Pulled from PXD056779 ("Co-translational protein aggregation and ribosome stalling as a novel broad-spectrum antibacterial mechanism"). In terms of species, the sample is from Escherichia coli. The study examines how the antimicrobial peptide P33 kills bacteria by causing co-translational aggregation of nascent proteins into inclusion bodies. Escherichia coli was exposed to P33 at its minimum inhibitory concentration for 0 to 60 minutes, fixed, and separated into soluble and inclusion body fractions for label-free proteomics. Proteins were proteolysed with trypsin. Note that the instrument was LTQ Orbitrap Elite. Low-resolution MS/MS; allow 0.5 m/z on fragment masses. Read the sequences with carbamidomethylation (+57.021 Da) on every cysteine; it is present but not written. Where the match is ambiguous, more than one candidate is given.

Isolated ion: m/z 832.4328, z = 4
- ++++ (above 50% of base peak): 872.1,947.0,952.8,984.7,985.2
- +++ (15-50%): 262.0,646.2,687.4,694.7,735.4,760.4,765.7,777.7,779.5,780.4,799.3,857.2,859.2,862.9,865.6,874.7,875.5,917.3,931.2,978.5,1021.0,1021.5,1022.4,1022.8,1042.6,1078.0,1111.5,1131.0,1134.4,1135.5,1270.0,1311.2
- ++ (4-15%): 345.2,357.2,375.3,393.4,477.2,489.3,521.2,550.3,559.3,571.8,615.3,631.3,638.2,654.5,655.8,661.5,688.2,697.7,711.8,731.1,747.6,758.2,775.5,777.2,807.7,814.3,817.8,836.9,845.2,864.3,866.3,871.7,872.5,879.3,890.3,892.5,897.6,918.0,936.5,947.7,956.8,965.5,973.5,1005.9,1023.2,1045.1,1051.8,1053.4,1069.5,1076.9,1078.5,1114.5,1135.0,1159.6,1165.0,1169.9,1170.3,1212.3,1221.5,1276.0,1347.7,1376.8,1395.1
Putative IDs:
1. AYKTDPTSAFGGIIAFNRELDAETAQAIISR (0.99)
Modified residues: none
Molecular formula: C147H232N40O48
Calculated mass: 3325.6943 Da
Mass error: +2.3 ppm
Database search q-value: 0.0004
Source protein: Bifunctional purine biosynthesis protein PurH (purH, Q8X611)
Residues: 307-337
Taxon: Escherichia coli
Precursor neutral mass: 3325.702 Da
Fragment annotation:
* 947.0 = b18-H2O++ or b27+++
* 985.2 = b28+++
* 952.8 = y17++
* 1022.8 = b29+++
* 687.4 = y6
* 262.0 = y2
* 760.4 = b7-NH3
* 758.2 = y7
* 375.3 = y3
* 357.2 = y3-H2O
* 1276.0 = y24++ or b24-H2O++
* 559.3 = y5
* 777.2 = b7
* 1076.9 = b20++
* 747.6 = b15++
* 1169.9 = b22++
* 345.2 = b3-H2O
* 688.2 = y6 iso1
* 864.3 = b8
* 711.8 = b14++